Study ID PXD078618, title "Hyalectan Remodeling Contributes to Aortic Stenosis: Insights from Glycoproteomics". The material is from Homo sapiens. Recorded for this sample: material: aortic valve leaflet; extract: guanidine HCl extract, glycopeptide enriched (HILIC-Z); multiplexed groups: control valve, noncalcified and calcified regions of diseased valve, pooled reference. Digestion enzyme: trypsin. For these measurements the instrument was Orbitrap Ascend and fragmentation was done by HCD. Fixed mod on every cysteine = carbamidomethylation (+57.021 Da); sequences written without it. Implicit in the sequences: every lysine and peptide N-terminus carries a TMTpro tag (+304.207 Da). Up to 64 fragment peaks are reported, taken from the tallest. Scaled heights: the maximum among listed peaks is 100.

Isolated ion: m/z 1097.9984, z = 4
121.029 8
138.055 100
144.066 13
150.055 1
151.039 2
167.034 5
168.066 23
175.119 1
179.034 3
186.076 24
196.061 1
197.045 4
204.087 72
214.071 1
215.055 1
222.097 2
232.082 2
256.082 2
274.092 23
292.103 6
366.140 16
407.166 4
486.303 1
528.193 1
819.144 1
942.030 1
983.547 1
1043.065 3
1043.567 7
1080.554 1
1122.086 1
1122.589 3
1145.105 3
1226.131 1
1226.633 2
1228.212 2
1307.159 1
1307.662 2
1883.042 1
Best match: no peptide assigned